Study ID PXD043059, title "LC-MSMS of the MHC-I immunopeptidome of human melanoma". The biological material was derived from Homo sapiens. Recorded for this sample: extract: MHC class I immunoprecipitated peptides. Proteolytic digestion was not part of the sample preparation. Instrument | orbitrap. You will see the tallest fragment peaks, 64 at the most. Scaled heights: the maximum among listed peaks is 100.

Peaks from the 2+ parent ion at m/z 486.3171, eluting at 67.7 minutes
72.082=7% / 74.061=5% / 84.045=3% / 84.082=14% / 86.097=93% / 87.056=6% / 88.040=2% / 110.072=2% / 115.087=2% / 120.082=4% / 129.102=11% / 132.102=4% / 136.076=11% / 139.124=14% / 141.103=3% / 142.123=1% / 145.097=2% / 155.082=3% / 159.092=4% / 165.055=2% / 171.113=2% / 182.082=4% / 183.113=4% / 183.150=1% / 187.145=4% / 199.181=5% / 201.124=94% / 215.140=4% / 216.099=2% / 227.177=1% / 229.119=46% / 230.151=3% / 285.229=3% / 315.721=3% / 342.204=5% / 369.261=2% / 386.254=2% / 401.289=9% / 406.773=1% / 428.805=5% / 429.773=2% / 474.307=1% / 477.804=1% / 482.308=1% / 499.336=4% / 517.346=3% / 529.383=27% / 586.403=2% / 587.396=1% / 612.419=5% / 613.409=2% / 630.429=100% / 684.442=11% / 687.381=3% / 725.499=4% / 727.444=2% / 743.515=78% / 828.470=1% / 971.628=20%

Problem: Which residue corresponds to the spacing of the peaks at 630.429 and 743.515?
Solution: Difference 113.086, in line with leucine or isoleucine (L/I) (residue mass 113.084).

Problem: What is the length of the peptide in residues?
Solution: Its length is 8 residues.

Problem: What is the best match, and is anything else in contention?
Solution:
  DLLTKRIL (prob. 0.99)

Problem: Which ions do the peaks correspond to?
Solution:
mz,ion
74.061,imm(T)
84.082,imm(K-NH3)
86.097,imm(L/I)
88.040,a(1)
132.102,y(1)
187.145,internal-LT-CO
201.124,a(2)
215.140,internal-LT
227.177,y(2)-H2O
229.119,b(2)
230.151,internal-TK
315.721,y(5)^2+
342.204,b(3)
386.254,internal-TKR
401.289,y(3)
428.805,y(7)^2+
477.804,precursor-NH3^2+
499.336,internal-LTKR
529.383,y(4)
612.419,y(5)-H2O
613.409,y(5)-NH3
630.429,y(5)
725.499,y(6)-H2O
727.444,b(6)
743.515,y(6)
971.628,precursor

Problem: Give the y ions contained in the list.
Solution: y1, y3, y4, y5, y6 and y7.

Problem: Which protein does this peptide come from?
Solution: CDK5 regulatory subunit-associated protein 2 (CDK5RAP2, Q96SN8), residues 158 to 165.

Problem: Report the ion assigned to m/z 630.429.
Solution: m/z 630.429 is assigned as y(5), that is, the last 5 residues (TKRIL), charge 1+.

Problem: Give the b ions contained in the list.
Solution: b2, b3 and b6.